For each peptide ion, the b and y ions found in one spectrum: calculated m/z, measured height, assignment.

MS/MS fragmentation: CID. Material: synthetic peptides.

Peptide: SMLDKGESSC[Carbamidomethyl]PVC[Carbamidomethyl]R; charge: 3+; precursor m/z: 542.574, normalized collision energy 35
168.078	1	y2(2+)
175.119	10	y1
219.080	121	b2
266.139	153	y4(2+)
288.147	5	b5(2+)
332.164	29	b3
335.150	37	y2
346.154	98	y5(2+)
381.179	16	b7(2+)
389.670	26	y6(2+)
424.695	12	b8(2+)
433.186	50	y7(2+)
434.218	43	y3
447.191	15	b4
468.211	79	b9(2+)
531.271	892	y4
548.226	23	b10(2+)
575.286	16	b5
590.266	27	y10(2+)
596.752	9	b11(2+)
632.307	13	b6
646.286	24	b12(2+)
647.779	219	y11(2+)
691.301	86	y5
704.321	999	y12(2+)
726.302	23	b13(2+)
761.350	60	b7
769.842	26	y13(2+)
778.333	10	y6
848.382	39	b8
865.365	15	y7
935.414	49	b9
994.408	1	y8
1051.430	2	y9
1095.445	61	b10
1179.525	1	y10
1291.566	1	b12

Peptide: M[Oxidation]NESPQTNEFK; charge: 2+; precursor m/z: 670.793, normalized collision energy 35
262.086	186	b2
294.181	98	y2
391.128	288	b3
423.224	62	y3
432.217	39	y7(2+)
475.733	15	y8(2+)
478.160	297	b4
537.267	121	y4
540.254	14	y9(2+)
575.213	8	b5
597.275	7	y10(2+)
638.314	135	y5
703.272	50	b6
766.373	33	y6
804.319	42	b7
863.426	999	y7
918.362	43	b8
950.458	934	y8
1047.405	94	b9
1079.500	208	y9
1193.543	32	y10
1194.473	74	b10

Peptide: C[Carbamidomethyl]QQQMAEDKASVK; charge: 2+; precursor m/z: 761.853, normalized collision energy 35
246.181	44	y2
289.096	295	b2
324.190	8	y6(2+)
333.213	183	y3
404.250	342	y4
417.155	368	b3
424.230	10	y8(2+)
489.750	6	y9(2+)
532.345	933	y5
545.214	216	b4
553.779	23	y10(2+)
560.232	28	b9(2+)
595.750	3	b10(2+)
617.808	180	y11(2+)
639.266	87	b11(2+)
647.372	613	y6
676.254	158	b5
688.800	150	b12(2+)
747.291	283	b6
776.415	378	y7
847.452	999	y8
876.334	184	b7
978.492	944	y9
991.361	471	b8
1106.551	711	y10
1119.456	95	b9
1190.493	182	b10
1234.610	505	y11
1277.525	131	b11
1376.593	281	b12

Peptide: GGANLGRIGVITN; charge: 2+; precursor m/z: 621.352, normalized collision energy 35
186.087	4	b3
234.108	158	y2
300.130	24	b4
347.193	242	y3
370.214	5	b8(2+)
413.214	128	b5
415.248	9	y8(2+)
446.261	58	y4
448.259	171	b10(2+)
470.236	24	b6
503.282	106	y5
504.801	420	b11(2+)
528.812	59	y10(2+)
555.325	674	b12(2+)
564.330	43	y11(2+)
592.841	23	y12(2+)
616.366	1	y6
626.337	106	b7
739.421	340	b8
772.468	30	y7
796.442	159	b9
829.489	331	y8
895.511	999	b10
942.573	46	y9
1008.595	641	b11
1056.616	7	y10
1109.643	115	b12
1127.653	2	y11

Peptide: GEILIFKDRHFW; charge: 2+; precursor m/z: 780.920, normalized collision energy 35
300.155	176	b3
352.166	72	y2
401.247	4	b7(2+)
413.239	169	b4
444.727	4	y6(2+)
458.761	8	b8(2+)
489.224	54	y3
518.262	40	y7(2+)
526.324	74	b5
574.804	72	y8(2+)
605.341	101	b10(2+)
631.346	156	y9(2+)
645.326	411	y4
673.392	33	b6
678.875	999	b11(2+)
687.888	582	y10(2+)
752.409	54	y11(2+)
760.353	246	y5
801.487	8	b7
888.448	260	y6
916.514	269	b8
1035.516	652	y7
1072.615	128	b9
1148.600	220	y8
1209.674	147	b10
1261.684	48	y9
1356.742	11	b11
1374.768	12	y10

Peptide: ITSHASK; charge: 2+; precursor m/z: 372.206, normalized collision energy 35
147.113	26	y1
215.139	23	b2
220.119	1	b4(2+)
234.145	31	y2
265.140	97	y5(2+)
299.153	3	b6(2+)
302.171	1	b3
305.182	4	y3
315.664	42	y6(2+)
439.230	1	b4
510.267	6	b5
529.273	999	y5
597.299	11	b6
630.321	21	y6

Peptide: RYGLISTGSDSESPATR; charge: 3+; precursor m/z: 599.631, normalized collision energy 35
175.119	10	y1
189.100	4	b3(2+)
222.632	45	y4(2+)
266.148	33	y5(2+)
276.167	38	y2
302.184	5	b5(2+)
320.172	6	b2
330.669	14	y6(2+)
345.700	21	b6(2+)
347.204	48	y3
374.185	42	y7(2+)
377.193	13	b3
396.224	36	b7(2+)
431.699	47	y8(2+)
444.257	460	y4
468.251	110	b9(2+)
475.215	81	y9(2+)
490.277	105	b4
503.725	87	y10(2+)
525.764	291	b10(2+)
531.289	882	y5
554.249	172	y11(2+)
569.280	567	b11(2+)
603.361	165	b5
633.802	999	b12(2+)
654.307	81	y13(2+)
660.331	318	y6
677.318	602	b13(2+)
690.393	166	b6
710.849	40	y14(2+)
725.844	44	b14(2+)
739.360	42	y15(2+)
747.363	288	y7
761.363	158	b15(2+)
791.441	161	b7
811.886	97	b16(2+)
820.892	46	y16(2+)
848.462	121	b8
862.390	102	y8
935.495	77	b9
949.422	78	y9
1006.444	49	y10
1050.521	78	b10
1107.491	3	y11
1137.553	18	b11
1194.523	3	y12
1266.596	8	b12
1353.628	14	b13

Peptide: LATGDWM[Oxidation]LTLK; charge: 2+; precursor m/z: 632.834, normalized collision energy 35
185.128	18	b2
260.197	34	y2
286.176	43	b3
311.186	1	y5(2+)
343.198	9	b4
361.245	62	y3
404.225	3	y6(2+)
458.225	59	b5
461.739	11	y7(2+)
474.329	54	y4
490.250	2	y8(2+)
540.773	999	y9(2+)
576.292	84	y10(2+)
621.364	54	y5
644.304	17	b6
791.339	24	b7
807.443	123	y6
904.423	47	b8
922.470	75	y7
979.492	187	y8
1005.471	31	b9
1080.539	261	y9
1118.555	37	b10
1151.577	12	y10

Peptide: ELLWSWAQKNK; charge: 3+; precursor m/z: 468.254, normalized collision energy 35
131.081	1	y2(2+)
147.113	2	y1
195.129	1	y3(2+)
243.134	5	b2
259.158	3	y4(2+)
261.156	3	y2
294.677	19	y5(2+)
356.218	2	b3
387.716	320	y6(2+)
389.251	4	y3
431.233	999	y7(2+)
517.309	1	y4
524.272	669	y8(2+)
542.297	2	b4
571.803	7	b9(2+)
580.814	120	y9(2+)
588.346	4	y5
629.329	5	b5
637.356	4	y10(2+)
774.426	1	y6

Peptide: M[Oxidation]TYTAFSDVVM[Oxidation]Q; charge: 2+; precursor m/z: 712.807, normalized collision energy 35
249.090	33	b2
294.112	452	y2
393.180	250	y3
412.154	52	b3
492.249	118	y4
513.201	71	b4
584.238	152	b5
607.276	171	y5
694.308	999	y6
731.307	368	b6
818.339	136	b7
841.376	373	y7
912.413	110	y8
933.366	134	b8
1013.461	98	y9
1032.434	268	b9
1131.503	534	b10
1176.524	9	y10
1277.572	9	y11
1278.538	302	b11

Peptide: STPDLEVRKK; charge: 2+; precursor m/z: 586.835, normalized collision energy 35
189.087	15	b2
275.208	6	y2
286.140	1	b3
330.214	1	y5(2+)
386.756	64	y6(2+)
401.167	9	b4
431.309	23	y3
444.269	6	y7(2+)
492.795	999	y8(2+)
513.783	20	b9(2+)
514.251	5	b5
530.377	50	y4
543.319	25	y9(2+)
643.293	6	b6
659.420	40	y5
742.362	2	b7
772.504	90	y6
887.531	16	y7
898.463	18	b8
984.584	81	y8
1026.558	54	b9

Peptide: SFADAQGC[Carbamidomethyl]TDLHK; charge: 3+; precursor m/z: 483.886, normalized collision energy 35
147.113	2	y1
199.132	1	y3(2+)
235.108	102	b2
256.645	1	y4(2+)
284.172	3	y2
306.145	16	b3
307.169	3	y5(2+)
387.184	3	y6(2+)
397.256	3	y3
415.695	7	y7(2+)
421.172	5	b4
479.724	1	y8(2+)
492.209	1	b5
512.283	2	y4
515.243	28	y9(2+)
572.756	112	y10(2+)
608.275	999	y11(2+)
613.330	4	y5
620.267	2	b6
652.272	2	b12(2+)
677.289	1	b7
681.809	20	y12(2+)
773.361	2	y6
830.383	6	y7
837.320	1	b8
938.367	1	b9
958.441	1	y8
1029.478	1	y9
1053.394	1	b10

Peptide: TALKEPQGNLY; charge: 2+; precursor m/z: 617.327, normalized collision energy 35
173.092	3	b2
182.081	16	y1
286.176	106	b3
295.165	116	y2
384.716	4	b7(2+)
409.208	12	y3
413.227	8	b8(2+)
414.271	128	b4
466.230	64	y4
470.248	144	b9(2+)
474.743	4	y8(2+)
526.790	999	b10(2+)
531.285	410	y9(2+)
543.314	273	b5
566.803	25	y10(2+)
594.288	47	y5
640.366	17	b6
691.341	242	y6
768.425	154	b7
820.384	384	y7
825.446	32	b8
939.489	186	b9
948.479	210	y8
1052.573	45	b10
1061.563	178	y9

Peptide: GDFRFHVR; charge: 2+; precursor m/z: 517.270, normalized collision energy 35
175.119	13	y1
274.187	3	y2
279.661	1	y4(2+)
312.150	1	b5(2+)
320.124	1	b3
380.680	2	b6(2+)
411.246	5	y3
431.246	999	y6(2+)
476.225	4	b4
488.759	8	y7(2+)
558.315	13	y4
623.294	2	b5
714.416	1	y5
760.353	4	b6
859.421	18	b7
861.484	1	y6
976.511	1	y7